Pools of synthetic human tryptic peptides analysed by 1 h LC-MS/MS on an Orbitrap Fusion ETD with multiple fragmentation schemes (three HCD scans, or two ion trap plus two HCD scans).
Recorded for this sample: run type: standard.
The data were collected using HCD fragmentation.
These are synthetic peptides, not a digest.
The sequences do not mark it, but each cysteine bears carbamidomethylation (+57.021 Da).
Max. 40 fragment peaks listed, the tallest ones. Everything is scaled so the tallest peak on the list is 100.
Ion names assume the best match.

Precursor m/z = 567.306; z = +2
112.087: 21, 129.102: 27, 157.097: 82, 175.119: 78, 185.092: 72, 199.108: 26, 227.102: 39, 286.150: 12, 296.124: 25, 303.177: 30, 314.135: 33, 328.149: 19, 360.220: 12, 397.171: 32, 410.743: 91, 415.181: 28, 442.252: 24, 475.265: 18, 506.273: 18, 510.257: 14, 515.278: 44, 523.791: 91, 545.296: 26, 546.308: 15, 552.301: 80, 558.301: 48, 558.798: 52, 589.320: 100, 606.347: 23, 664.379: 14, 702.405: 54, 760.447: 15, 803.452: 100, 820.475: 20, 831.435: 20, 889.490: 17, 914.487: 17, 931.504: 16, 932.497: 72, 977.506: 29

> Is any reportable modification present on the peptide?
No, none.

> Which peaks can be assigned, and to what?
175.119 y1+ +R; 303.177 y2+ +Q; 606.347 y4+ +FR; 360.220 y5++ +I; 820.475 y6+ +T; 410.743 y6++; 475.265 y7++ +E; 523.791 y8++ +P; 185.092 b2+ +SP; 314.135 b3+ +E; 415.181 b4+ +T; 831.435 b7+ +IFR; 286.150 y2-NH3+; 442.252 y3-NH3+; 589.320 y4-NH3+; 702.405 y5-NH3+; 803.452 y6-NH3+; 931.504 y7-H2O+; 932.497 y7-NH3+; 515.278 y8-NH3++; 296.124 b3-H2O+; 397.171 b4-H2O+; 510.257 b5-H2O+; 157.097 a2+; 558.301 prec-H2O++; 558.798 prec-NH3++; 199.108 internal PE-CO; 227.102 internal PE; 328.149 internal PET; 112.087 imm(R-NH3)

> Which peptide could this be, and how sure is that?
SPETIFRQR (99%)

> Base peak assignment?
Identity of m/z 803.452: y6-NH3+ - the last 6 residues (TIFRQR), charge 1+ after loss of ammonia.